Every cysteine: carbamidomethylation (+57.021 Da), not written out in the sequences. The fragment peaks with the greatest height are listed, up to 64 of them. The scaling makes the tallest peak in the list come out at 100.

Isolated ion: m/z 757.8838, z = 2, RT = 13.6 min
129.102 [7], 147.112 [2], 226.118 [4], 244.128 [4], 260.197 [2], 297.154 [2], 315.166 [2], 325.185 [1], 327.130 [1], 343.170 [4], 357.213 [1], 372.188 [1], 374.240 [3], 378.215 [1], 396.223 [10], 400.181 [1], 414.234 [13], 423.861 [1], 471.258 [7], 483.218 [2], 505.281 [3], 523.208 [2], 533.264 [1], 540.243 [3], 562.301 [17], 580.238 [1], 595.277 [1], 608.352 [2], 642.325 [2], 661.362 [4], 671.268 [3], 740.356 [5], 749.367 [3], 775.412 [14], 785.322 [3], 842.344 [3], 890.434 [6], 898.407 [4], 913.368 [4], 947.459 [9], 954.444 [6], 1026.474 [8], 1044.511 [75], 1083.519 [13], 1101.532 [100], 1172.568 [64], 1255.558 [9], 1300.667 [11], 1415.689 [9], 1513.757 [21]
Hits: {"VDKAGPGDNVGMNIK": "99%"}
Mass error: -1.9 ppm; Matched intensity: 86%; Cleavages seen: 14 of 14; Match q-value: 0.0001; Residues whose order the peaks leave open: none
Peak identities: 147.11 (y1), 260.20 (y2), 374.24 (y3), 505.28 (y4), 562.30 (y5), 661.36 (y6), 775.41 (y7), 890.43 (y8), 947.46 (y9), 1044.51 (y10), 1101.53 (y11), 1172.57 (y12), 1300.67 (y13), 1415.69 (y14), 414.23 (b4), 471.26 (b5), 740.36 (b8), 1255.56 (b13), 129.10 (y1-H2O), 357.21 (y3-NH3), 1083.52 (y11-H2O), 642.33 (y13-NH3²⁺), 325.19 (b3-H2O), 396.22 (b4-H2O), 749.37 (precursor-NH3²⁺), 226.12 (internal AGP), 244.13 (internal DK), 315.17 (internal DKA), 327.13 (internal GPGD), 372.19 (internal DKAG), 483.22 (internal PGDNV), 540.24 (internal PGDNVG)

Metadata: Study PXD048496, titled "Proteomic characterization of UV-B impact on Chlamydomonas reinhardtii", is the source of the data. In terms of species, the sample is from Chlamydomonas reinhardtii. The study examines how UV-B exposure changes the proteome of the green alga Chlamydomonas reinhardtii, with attention to photoprotection and light-harvesting complex proteins. Cells were exposed to UV-B or kept under a UV-B-blocking filter, both under dim white light, for 16 h, in three biological replicates each. Sample conditions: material: cells, membrane-enriched pellet; treatment: UV-B; time: 16 h; medium: High Salt Medium. Proteins were subjected to digestion with trypsin. The instrument in this experiment was Q Exactive HF.